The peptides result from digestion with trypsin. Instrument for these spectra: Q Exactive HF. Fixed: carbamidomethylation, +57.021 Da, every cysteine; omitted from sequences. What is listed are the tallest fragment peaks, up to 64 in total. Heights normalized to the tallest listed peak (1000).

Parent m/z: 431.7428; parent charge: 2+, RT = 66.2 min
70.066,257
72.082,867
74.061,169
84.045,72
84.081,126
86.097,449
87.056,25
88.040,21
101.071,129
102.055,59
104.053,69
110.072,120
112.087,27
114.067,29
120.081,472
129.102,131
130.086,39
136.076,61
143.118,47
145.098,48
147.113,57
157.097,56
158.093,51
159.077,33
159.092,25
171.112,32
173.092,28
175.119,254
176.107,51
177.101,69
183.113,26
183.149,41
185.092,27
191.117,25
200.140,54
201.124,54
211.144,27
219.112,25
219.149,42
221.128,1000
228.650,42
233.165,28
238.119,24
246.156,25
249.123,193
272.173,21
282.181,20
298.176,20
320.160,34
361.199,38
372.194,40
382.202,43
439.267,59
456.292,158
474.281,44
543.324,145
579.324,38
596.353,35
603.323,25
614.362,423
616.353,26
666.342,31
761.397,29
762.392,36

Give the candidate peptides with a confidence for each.
TFASPLAR, confident

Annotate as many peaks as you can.
immonium P = 70.066, a1 = 74.061, immonium L/I = 86.097, immonium R-NH3 = 112.087, immonium F = 120.081, internal SP-CO = 157.097, y1-NH3 = 158.093, internal AS = 159.077, y1 = 175.119, internal PL-CO = 183.149, internal SP = 185.092, internal FA-CO = 191.117, internal PL = 211.144, internal FA = 219.112, a2 = 221.128, y4²⁺ = 228.650, y2 = 246.156, b2 = 249.123, internal PLA = 282.181, internal SPL = 298.176, b3 = 320.160, y4-NH3 = 439.267, y4 = 456.292, y5 = 543.324, y6-H2O = 596.353, y6 = 614.362

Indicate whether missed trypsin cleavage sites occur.
No, none.